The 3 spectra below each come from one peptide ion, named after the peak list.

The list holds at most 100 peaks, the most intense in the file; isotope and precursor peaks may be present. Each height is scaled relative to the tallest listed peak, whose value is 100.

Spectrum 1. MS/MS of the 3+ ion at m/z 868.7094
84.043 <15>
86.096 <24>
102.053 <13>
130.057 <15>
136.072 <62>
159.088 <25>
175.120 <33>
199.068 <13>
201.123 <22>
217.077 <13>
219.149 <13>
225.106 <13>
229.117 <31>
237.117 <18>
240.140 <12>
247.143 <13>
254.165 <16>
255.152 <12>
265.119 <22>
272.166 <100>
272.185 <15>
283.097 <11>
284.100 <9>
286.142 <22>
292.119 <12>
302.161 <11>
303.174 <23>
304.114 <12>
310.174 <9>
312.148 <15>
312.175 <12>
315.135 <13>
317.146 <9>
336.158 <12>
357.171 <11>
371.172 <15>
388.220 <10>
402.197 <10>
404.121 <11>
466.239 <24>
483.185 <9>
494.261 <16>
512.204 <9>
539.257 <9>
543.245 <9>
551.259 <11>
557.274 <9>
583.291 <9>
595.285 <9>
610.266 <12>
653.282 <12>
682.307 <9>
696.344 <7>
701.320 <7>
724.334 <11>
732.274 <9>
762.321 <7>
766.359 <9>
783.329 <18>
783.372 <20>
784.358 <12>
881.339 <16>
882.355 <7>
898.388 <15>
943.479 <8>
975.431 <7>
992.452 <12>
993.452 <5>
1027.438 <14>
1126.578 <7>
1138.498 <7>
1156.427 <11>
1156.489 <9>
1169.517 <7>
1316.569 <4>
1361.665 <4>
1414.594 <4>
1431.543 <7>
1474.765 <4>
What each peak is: 175.12 = y1; 303.17 = y2; 466.24 = y3; 595.29 = y4; 898.39 = y7; 1027.44 = y8; 1431.54 = y11; 881.34 = y7-NH3; 199.07 = b2-H2O; 84.04 = E-H2O immonium; 86.10 = L/I immonium
Peptide matches:
  DTISSALGLWQDC[Carbamidomethyl]EEDGMEYQR via the M+1 peak (0.85)
Formula: C108H163N29O42S2
Calculated monoisotopic mass: 2602.0952 Da
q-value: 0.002
Order not fixed by the main ion series: D1-Q11, D12-E14, D16-M18

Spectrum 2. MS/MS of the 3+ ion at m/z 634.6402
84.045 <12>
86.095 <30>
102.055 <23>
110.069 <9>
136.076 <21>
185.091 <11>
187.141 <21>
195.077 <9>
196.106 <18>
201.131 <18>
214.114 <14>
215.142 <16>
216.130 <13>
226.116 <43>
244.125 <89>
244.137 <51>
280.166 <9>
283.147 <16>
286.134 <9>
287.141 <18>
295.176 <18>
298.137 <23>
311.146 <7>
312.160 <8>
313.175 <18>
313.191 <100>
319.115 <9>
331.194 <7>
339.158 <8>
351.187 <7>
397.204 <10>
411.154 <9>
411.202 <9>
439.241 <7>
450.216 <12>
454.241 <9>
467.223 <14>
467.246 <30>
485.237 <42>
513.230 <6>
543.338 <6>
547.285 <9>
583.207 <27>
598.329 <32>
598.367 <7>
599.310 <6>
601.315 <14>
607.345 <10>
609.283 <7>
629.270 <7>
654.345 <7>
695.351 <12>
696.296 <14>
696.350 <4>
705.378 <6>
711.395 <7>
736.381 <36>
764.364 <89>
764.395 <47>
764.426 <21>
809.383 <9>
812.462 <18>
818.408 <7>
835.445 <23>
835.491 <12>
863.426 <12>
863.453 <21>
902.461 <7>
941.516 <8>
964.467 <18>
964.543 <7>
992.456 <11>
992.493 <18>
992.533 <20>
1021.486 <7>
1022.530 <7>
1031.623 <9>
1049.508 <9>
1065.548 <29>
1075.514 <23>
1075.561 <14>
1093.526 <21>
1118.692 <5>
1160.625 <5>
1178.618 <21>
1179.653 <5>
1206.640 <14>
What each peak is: 583.21 = y5; 696.30 = y6; 809.38 = y7; 467.25 = b3; 764.36 = b6; 863.45 = b7; 992.49 = b8; 1093.53 = b9; 1206.64 = b10; 216.13 = y2-H3PO4; 313.19 = y3-H3PO4; 485.24 = y5-H3PO4; 598.33 = y6-H3PO4; 711.40 = y7-H3PO4; 812.46 = y8-H3PO4; 450.22 = b3-NH3; 1075.51 = b9-H2O; 283.15 = a2; 439.24 = a3; 736.38 = a6; 835.45 = a7; 1178.62 = a10; 454.24 = internal-RPAE; 84.05 = E-H2O immonium; 86.10 = L/I immonium; 102.06 = E immonium; 136.08 = Y immonium
Peptide matches:
  YFRPAEVETLLGDPS[Phospho]K (0.99)
Formula: C83H129N20O29P
Calculated monoisotopic mass: 1900.8972 Da
Error: +0.8 ppm
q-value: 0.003
Taxon: Klebsiella pneumoniae
Order not fixed by the main ion series: Y1-R3, P4-E6, G12-K16

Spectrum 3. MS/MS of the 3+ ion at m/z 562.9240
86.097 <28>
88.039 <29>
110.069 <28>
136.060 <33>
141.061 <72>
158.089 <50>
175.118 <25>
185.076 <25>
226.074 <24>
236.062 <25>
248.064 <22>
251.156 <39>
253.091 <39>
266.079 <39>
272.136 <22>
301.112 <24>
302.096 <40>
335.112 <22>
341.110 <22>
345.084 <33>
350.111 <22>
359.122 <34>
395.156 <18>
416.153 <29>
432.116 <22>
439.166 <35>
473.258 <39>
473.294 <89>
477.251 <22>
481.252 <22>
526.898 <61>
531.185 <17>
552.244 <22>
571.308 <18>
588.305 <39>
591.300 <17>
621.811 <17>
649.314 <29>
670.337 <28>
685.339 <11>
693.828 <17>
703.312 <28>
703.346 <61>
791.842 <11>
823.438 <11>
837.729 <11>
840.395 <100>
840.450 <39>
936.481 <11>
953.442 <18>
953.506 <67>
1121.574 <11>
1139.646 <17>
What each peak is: 175.12 = y1; 588.31 = y5; 703.35 = y6; 840.40 = y7; 477.25 = y8++; 693.83 = y12++; 301.11 = b3; 272.14 = y2-NH3; 685.34 = y6-H2O; 1121.57 = y10-H2O; 302.10 = internal-DDA; 86.10 = L/I immonium; 88.04 = D immonium; 110.07 = H immonium
Peptide matches:
  NADSC[Carbamidomethyl]SVIHDDALNR (0.90)
Formula: C66H107N23O27S
Calculated monoisotopic mass: 1685.7427 Da
Error: +4.4 ppm
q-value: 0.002
Cleavage: one end was not made by the enzyme
Order not fixed by the main ion series: N1-D3, S4-V7, D11-N14

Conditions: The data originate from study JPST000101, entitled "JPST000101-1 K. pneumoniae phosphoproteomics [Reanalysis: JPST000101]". Origin (species): Klebsiella pneumoniae. Phosphoproteomics of bacteria using a phosphopeptide enrichment protocol designed to identify over 1000 phosphopeptides from a single bacterial sample, used to define serine/threonine phosphorylation motifs. The digesting enzyme was trypsin. The mass spectrometer used for acquisition was TripleTOF 5600.